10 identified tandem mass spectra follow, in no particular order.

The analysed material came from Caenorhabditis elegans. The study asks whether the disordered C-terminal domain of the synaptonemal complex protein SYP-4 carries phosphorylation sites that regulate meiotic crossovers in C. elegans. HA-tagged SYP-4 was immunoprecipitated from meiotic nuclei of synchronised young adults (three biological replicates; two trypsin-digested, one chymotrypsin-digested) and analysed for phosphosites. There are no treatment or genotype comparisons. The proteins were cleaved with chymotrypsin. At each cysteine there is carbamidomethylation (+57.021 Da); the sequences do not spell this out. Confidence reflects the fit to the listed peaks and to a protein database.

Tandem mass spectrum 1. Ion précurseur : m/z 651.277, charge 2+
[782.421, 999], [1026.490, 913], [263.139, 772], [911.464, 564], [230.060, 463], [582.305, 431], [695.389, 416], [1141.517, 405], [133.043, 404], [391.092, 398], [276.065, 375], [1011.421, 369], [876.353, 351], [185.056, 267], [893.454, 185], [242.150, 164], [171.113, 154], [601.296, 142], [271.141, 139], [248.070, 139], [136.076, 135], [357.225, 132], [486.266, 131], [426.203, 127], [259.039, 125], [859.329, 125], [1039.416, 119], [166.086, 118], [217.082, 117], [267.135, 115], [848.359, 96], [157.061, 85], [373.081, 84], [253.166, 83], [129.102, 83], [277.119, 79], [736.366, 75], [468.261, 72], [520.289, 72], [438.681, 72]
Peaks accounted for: 166.086 [y1] | 263.139 [y2] | 426.203 [y3] | 582.305 [y4] | 695.389 [y5] | 782.421 [y6] | 911.464 [y7] | 1026.490 [y8] | 1141.517 [y9] | 276.065 [b2] | 391.092 [b3] | 876.353 [b7] | 438.681 [b7++] | 1039.416 [b8] | 893.454 [y7-H2O] | 373.081 [b3-H2O] | 859.329 [b7-NH3] | 133.043 [a1] | 248.070 [a2] | 848.359 [a7] | 1011.421 [a8] | 217.082 [int ES] | 357.225 [int SIR] | 486.266 [int ESIR] | 520.289 [int SIRY] | 136.076 [imm(Y)]
Best match: CDDESIRYPF
Reliability: 99%

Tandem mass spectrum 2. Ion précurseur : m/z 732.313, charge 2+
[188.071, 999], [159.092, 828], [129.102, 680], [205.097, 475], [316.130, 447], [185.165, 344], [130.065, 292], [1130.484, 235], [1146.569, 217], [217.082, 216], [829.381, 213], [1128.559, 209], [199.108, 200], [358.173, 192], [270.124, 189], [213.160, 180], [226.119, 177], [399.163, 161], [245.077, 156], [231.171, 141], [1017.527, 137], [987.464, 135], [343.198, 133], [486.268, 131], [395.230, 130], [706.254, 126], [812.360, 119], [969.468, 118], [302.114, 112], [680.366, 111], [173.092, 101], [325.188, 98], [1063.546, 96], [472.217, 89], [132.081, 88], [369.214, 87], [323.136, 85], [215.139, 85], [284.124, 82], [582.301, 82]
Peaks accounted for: 205.097 [y1] | 358.173 [b3] | 486.268 [b4] | 829.381 [b7] | 1130.484 [b9] | 316.130 [y2-H2O] | 226.119 [b2-NH3] | 582.301 [b5-H2O] | 812.360 [b7-NH3] | 472.217 [int NDKN] | 159.092 [imm(W)]
Best match: KNDKNNDWDEW
Reliability: 99%

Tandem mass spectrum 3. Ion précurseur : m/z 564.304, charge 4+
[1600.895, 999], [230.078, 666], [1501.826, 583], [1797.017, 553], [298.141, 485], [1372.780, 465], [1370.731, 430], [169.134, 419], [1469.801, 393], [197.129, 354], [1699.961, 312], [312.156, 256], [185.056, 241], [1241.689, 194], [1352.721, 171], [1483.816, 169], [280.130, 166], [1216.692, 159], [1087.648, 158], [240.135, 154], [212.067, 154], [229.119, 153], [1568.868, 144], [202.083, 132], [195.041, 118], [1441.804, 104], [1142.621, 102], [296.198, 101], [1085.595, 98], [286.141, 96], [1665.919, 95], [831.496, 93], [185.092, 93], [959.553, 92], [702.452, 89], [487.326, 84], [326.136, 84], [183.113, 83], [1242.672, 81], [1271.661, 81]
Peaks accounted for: 487.326 [y4] | 702.452 [y6] | 831.496 [y7] | 959.553 [y8] | 1087.648 [y9] | 1216.692 [y10] | 1372.780 [y12] | 1501.826 [y13] | 1600.895 [y14] | 1699.961 [y15] | 1797.017 [y16] | 230.078 [b2] | 1483.816 [y13-H2O] | 212.067 [b2-H2O] | 326.136 [b3-NH3] | 202.083 [a2] | 169.134 [int PV-CO] | 197.129 [int PV] | 229.119 [int ID] | 286.141 [int VEG] | 296.198 [int PVV] | 312.156 [int DPV]
Best match: DNIDPVVEGVEKQESKKQVL
Reliability: 99%

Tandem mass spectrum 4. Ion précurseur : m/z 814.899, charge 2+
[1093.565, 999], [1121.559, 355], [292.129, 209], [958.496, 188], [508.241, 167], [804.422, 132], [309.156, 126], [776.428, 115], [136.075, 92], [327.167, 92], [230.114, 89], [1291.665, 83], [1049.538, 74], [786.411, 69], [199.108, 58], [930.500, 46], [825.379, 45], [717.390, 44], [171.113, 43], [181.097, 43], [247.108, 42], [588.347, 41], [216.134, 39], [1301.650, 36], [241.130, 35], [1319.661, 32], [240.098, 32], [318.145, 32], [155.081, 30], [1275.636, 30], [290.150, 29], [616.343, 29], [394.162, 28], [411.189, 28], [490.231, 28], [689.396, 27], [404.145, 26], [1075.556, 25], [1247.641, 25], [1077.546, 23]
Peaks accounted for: 411.189 [y3] | 508.241 [y4] | 825.379 [y7] | 616.343 [b6] | 717.390 [b7] | 804.422 [b8] | 958.496 [b10] | 1121.559 [b11] | 1319.661 [b13] | 292.129 [y2-H2O] | 394.162 [y3-NH3] | 490.231 [y4-H2O] | 241.130 [b2-NH3] | 786.411 [b8-H2O] | 1301.650 [b13-H2O] | 588.347 [a6] | 689.396 [a7] | 776.428 [a8] | 930.500 [a10] | 1093.565 [a11] | 1291.665 [a13] | 309.156 [int PTQ-H2O] | 318.145 [int PGY] | 327.167 [int PTQ] | 136.075 [imm(Y)]
Best match: TRSGTITSPGYPTQY
Reliability: 99%

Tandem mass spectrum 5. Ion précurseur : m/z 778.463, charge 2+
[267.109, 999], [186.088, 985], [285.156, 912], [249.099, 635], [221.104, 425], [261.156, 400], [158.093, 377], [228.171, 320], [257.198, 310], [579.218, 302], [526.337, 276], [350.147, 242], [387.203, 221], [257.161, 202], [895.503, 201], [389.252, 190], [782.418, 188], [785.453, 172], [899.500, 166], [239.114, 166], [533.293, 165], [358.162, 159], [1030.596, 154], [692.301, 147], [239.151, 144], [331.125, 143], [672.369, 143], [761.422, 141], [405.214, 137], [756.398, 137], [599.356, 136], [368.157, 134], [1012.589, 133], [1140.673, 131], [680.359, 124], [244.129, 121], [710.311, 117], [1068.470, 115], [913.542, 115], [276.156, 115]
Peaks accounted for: 1030.596 [y9] | 186.088 [b2] | 285.156 [b3] | 526.337 [b5] | 599.356 [b11++] | 1012.589 [y9-H2O] | 158.093 [a2] | 257.161 [a3]
Best match: NAVKIGKTEQKQVL
Reliability: 90%

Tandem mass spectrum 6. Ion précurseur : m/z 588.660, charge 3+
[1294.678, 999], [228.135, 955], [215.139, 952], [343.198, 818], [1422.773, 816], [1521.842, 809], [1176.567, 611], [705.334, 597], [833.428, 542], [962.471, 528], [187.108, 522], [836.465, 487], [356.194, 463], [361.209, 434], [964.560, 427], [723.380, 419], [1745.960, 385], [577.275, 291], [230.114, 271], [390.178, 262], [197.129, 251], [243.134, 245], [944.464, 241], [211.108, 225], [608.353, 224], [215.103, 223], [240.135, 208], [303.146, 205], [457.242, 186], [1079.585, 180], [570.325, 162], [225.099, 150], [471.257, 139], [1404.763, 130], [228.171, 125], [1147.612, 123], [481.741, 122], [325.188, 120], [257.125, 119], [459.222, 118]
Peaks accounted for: 608.353 [y5] | 723.380 [y6] | 836.465 [y7] | 964.560 [y8] | 1079.585 [y9] | 1294.678 [y11] | 1422.773 [y12] | 1521.842 [y13] | 243.134 [b2] | 343.198 [b6++] | 1404.763 [y12-H2O] | 215.139 [a2] | 228.171 [int VK] | 459.222 [int KSQD]
Best match: EIVKSQDKIDRKTGF
Reliability: 99%

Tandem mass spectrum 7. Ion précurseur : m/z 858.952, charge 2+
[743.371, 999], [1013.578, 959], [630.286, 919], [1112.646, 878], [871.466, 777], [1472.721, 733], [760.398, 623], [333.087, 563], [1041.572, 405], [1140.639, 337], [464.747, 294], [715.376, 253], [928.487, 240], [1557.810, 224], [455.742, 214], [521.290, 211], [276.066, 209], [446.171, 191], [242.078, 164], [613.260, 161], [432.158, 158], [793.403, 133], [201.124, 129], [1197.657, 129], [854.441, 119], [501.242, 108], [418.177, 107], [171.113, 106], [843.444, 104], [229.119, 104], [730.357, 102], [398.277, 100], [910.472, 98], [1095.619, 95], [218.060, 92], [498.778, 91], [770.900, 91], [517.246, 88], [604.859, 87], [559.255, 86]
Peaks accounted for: 501.242 [b4] | 630.286 [b5] | 743.371 [b6] | 871.466 [b7] | 928.487 [b8] | 464.747 [b8++] | 1041.572 [b9] | 521.290 [b9++] | 1140.639 [b10] | 1197.657 [b11] | 1472.721 [b13] | 793.403 [b14++] | 559.255 [y5-H2O] | 613.260 [b5-NH3] | 854.441 [b7-NH3] | 910.472 [b8-H2O] | 455.742 [b8-H2O++] | 715.376 [a6] | 1013.578 [a9] | 1112.646 [a10] | 171.113 [int GL] | 201.124 [int DL-CO] | 218.060 [int GC] | 229.119 [int DL] | 276.066 [int CD] | 333.087 [int GCD] | 398.277 [int KGLV] | 432.158 [int VGCD] | 446.171 [int GCDL]
Best match: RNTEEIKGLVGCDLL
Reliability: 99%

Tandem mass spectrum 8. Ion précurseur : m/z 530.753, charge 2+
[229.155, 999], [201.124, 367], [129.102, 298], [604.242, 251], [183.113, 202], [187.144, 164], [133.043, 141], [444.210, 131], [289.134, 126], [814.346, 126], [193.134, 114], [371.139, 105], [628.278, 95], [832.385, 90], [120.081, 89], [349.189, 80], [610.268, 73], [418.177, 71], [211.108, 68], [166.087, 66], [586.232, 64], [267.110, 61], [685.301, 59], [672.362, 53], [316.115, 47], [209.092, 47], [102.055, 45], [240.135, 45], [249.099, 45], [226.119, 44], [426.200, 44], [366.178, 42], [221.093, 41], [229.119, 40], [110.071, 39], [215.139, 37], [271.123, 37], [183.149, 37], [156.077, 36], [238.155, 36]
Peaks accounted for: 229.155 [y2] | 672.362 [y6] | 832.385 [y7] | 229.119 [b2] | 211.108 [b2-H2O] | 371.139 [b3-H2O] | 628.278 [b5-H2O] | 685.301 [b6-H2O] | 814.346 [b7-H2O] | 102.055 [a1] | 201.124 [a2] | 289.134 [int CK] | 316.115 [int EGE] | 418.177 [int CKE] | 444.210 [int KEGE] | 133.043 [imm(C(cam))]
Best match: EVCKEGEPL
Reliability: 90%

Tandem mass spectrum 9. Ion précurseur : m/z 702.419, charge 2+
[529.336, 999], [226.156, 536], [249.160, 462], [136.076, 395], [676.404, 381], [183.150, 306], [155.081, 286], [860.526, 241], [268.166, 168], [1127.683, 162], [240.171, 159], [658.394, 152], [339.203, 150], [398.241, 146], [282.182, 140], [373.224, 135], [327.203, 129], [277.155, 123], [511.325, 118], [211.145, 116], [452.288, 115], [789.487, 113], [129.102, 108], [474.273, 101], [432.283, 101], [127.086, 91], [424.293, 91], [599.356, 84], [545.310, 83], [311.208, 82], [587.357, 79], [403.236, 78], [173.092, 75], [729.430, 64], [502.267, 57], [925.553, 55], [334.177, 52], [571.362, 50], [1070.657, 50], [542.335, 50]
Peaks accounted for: 432.283 [y4] | 529.336 [y5] | 676.404 [y6] | 789.487 [y7] | 860.526 [y8] | 1070.657 [y10] | 1127.683 [y11] | 277.155 [b2] | 334.177 [b3] | 511.325 [y5-H2O] | 658.394 [y6-H2O] | 249.160 [a2] | 127.086 [int GP-CO] | 155.081 [int GP] | 173.092 [int TA] | 183.150 [int PI-CO] | 211.145 [int PI] | 226.156 [int PK] | 268.166 [int GPI] | 282.182 [int PIA] | 327.203 [int PKT] | 339.203 [int GPIA] | 373.224 [int FPK] | 398.241 [int PKTA] | 474.273 [int FPKT] | 542.335 [int PIALF] | 136.076 [imm(Y)]
Best match: LYGPIALFPKTAL
Reliability: 99%

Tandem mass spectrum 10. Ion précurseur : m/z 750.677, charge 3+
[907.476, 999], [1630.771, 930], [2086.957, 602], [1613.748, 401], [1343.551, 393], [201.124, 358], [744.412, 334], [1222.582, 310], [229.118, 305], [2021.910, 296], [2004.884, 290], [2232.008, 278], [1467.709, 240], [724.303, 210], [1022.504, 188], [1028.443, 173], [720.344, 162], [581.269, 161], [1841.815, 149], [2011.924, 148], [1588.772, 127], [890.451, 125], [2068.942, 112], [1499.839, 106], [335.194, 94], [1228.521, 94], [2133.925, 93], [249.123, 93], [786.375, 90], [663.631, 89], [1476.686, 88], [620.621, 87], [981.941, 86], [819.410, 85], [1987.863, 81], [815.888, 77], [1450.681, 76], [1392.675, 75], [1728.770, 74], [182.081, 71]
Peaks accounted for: 182.081 [y1] | 581.269 [y5] | 907.476 [y8] | 1022.504 [y9] | 1222.582 [y11] | 1630.771 [y14] | 815.888 [y14++] | 2021.910 [y17] | 229.118 [b2] | 1028.443 [b8] | 1228.521 [b10] | 1343.551 [b11] | 2011.924 [b17] | 2068.942 [b18] | 720.344 [y6-NH3] | 819.410 [y7-NH3] | 890.451 [y8-NH3] | 1476.686 [y13-NH3] | 1613.748 [y14-NH3] | 1728.770 [y15-NH3] | 2004.884 [y17-NH3] | 2133.925 [y18-NH3] | 201.124 [a2]
Best match: VEFEDHRDAEDAVRARDGY
Reliability: 90%